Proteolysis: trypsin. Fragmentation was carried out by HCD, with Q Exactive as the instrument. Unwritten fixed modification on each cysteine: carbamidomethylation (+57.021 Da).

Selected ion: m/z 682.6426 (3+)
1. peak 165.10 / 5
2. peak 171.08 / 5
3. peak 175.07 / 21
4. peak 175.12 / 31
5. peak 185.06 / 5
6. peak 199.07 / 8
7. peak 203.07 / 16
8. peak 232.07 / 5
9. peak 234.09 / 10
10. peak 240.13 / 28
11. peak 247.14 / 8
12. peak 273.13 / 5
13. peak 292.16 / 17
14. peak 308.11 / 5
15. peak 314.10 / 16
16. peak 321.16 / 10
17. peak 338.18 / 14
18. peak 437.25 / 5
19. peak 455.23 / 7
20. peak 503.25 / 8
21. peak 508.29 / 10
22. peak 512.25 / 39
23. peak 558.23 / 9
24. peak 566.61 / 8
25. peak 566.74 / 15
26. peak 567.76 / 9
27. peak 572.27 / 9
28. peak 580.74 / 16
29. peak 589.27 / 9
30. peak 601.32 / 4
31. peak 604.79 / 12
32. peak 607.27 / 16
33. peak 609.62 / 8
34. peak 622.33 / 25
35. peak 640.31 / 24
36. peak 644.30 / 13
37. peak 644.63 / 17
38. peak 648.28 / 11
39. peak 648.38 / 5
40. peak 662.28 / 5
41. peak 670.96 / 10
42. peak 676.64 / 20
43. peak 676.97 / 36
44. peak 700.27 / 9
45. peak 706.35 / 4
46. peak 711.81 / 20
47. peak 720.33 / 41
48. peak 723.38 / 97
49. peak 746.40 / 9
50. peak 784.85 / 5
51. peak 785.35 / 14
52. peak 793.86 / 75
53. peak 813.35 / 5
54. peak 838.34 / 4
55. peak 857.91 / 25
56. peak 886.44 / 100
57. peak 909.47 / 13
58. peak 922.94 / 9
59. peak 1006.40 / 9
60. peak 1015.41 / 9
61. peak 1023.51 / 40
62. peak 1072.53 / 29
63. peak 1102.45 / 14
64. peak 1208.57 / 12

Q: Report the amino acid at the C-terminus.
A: R = arginine.

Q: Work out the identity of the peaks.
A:
175.07: a2
175.12: y1
185.06: b2-H2O
203.07: b2
232.07: int(CA)
308.11: int(FC)
314.10: b3-H2O
321.16: y2-NH3
338.18: y2
437.25: y3
503.25: y8-H2O^2
508.29: y4
512.25: y8^2
580.74: b10^2
589.27: b5-H2O
604.79: y10^2
607.27: b5
622.33: y5
640.31: y11^2
644.30: y16^3
644.63: y16^3 isotope
662.28: b11^2
676.64: precursor-H2O^3
676.97: precursor-NH3^3
706.35: y6-NH3
711.81: y12-NH3^2
720.33: y12^2
723.38: y6
784.85: y13-H2O^2
785.35: y13-NH3^2
793.86: y13^2
838.34: b7
857.91: y14^2
886.44: y7
1006.40: b9-NH3
1023.51: y8
1208.57: y10

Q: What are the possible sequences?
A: DSEKFCAGQHYTNAVYR
P(correct): 0.99